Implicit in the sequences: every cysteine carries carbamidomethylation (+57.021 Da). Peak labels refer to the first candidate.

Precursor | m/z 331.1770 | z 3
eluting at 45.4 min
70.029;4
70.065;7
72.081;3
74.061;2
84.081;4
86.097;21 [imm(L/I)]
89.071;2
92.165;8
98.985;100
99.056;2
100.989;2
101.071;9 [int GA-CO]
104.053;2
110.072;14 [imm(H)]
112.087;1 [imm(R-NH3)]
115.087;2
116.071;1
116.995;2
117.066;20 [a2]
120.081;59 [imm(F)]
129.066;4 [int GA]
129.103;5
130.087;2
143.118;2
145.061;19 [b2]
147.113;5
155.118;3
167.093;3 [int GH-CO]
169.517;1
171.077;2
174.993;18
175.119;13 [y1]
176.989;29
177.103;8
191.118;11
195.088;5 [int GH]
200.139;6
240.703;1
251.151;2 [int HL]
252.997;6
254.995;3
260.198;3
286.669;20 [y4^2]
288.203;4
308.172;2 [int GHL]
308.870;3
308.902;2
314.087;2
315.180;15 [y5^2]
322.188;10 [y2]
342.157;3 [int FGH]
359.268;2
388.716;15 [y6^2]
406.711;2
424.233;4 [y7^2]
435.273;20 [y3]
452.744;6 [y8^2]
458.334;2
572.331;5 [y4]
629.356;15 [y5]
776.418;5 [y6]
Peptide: SGAFGHLFR
Match probability: 0.99
Modified residues: none | Molecular formula: C46H66N14O11 | Monoisotopic mass: 990.5035 Da | Precursor mass error: +5.7 ppm | Matched intensity: 52% | Bonds covered: 8 of 8 | Source protein: Tubulin beta-3 chain (Tubb3, Q9ERD7) | Taxon: Mus musculus | Neutral mass: 990.509 Da | Order not shown by the fragments: none

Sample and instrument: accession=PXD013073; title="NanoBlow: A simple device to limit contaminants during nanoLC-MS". The analysed material came from Mus musculus. Sample details: material: brain tryptic digest; dose: 100 ng peptide injected. Protein cleavage by trypsin. Acquisition: HCD on Q Exactive.